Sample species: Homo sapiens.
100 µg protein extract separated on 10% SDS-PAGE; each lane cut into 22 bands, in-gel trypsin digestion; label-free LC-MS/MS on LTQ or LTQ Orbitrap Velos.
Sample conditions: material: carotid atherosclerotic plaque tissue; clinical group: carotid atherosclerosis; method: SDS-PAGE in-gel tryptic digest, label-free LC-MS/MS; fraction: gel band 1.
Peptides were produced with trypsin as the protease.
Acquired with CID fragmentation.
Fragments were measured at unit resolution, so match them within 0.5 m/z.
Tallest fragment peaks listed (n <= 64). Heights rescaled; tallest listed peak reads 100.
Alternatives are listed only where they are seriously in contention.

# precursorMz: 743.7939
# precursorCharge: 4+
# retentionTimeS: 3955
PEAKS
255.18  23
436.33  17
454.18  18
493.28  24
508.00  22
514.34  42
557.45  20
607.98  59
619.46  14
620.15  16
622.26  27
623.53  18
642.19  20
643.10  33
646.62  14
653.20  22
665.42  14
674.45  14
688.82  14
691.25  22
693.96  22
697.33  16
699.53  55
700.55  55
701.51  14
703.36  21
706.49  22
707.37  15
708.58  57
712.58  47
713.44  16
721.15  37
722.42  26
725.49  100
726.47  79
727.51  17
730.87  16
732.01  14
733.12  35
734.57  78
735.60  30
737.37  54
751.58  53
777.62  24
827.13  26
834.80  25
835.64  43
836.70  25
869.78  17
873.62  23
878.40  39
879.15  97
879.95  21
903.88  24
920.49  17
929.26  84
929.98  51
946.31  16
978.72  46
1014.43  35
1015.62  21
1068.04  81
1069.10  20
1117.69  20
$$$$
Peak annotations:
mz,ion
493.28,y4
622.26,y5
665.42,b5
708.58,b12^2+
722.42,b6
737.37,y6
777.62,y13^2+
834.80,y14^2+
878.40,y15^2+
929.26,y16^2+
946.31,b16^2+
978.72,y17^2+
1014.43,b8
1015.62,b8 isotope
Call: C[Carbamidomethyl]SC[Carbamidomethyl]EQGYEVTSDEKGC[Carbamidomethyl]QDVDEC[Carbamidomethyl]ASR at M+3 95%
Elemental formula: C113H177N35O51S4
Monoisotopic mass: 2968.1216 Da
Organism: Homo sapiens
Precursor neutral mass: 2971.146 Da (M+3 peak)